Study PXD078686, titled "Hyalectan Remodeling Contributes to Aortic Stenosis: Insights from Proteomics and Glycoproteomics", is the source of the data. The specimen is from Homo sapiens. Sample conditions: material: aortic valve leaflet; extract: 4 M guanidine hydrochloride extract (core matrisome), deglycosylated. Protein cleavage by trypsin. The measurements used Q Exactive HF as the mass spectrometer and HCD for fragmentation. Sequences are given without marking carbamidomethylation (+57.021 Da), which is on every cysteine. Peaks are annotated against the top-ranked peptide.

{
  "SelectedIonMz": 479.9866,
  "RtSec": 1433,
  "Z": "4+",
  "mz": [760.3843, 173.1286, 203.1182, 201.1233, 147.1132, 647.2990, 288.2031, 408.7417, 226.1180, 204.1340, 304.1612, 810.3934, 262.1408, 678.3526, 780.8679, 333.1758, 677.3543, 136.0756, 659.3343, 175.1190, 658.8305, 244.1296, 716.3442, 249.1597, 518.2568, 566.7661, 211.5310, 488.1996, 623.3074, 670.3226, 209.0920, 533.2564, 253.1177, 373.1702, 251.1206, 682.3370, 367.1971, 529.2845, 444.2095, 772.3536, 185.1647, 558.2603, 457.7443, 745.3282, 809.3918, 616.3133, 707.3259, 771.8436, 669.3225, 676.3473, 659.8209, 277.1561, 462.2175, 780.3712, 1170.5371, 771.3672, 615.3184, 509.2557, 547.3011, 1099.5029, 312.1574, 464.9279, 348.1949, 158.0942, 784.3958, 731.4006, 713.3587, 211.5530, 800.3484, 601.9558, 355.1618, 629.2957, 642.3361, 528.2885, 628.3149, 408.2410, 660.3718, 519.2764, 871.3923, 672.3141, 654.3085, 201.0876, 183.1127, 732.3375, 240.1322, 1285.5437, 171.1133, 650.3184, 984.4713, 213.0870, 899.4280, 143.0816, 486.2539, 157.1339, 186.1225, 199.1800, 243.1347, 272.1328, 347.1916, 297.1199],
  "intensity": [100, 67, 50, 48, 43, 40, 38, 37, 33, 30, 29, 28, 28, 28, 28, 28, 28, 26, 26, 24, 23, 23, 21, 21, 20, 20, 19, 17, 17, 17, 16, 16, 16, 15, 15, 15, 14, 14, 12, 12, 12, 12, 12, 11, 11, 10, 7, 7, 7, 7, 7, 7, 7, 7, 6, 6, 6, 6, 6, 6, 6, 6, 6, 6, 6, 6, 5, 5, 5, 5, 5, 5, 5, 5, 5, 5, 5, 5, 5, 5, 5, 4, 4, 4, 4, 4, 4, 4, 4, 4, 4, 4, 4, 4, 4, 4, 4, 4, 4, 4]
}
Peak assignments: y1 (147.1132); a2 (201.1233); y2-H2O (244.1296); y2 (262.1408); y3 (333.1758); internal DKE-H2O (355.1618); internal DKE (373.1702); y4-H2O (444.2095); y4 (462.2175); b4 (486.2539); internal DKEN[Deamidated] (488.1996); y9++ (509.2557); y5 (533.2564); y10-NH3++ (558.2603); y10++ (566.7661); y16+++ (601.9558); y11++ (623.3074); y12-NH3++ (650.3184); b6-H2O (654.3085); y12++ (658.8305); y12++ 13C (659.3343); b6 (672.3141); y13-H2O++ (707.3259); y13++ (716.3442); y14-H2O++ (771.8436); y7-H2O (772.3536); y14++ (780.8679)
Call: LDKEN[Deamidated]AIDRAEQAEADK (confidence 45%); LDKEN[Deamidated]ALDRAEQAEADK (confidence 45%)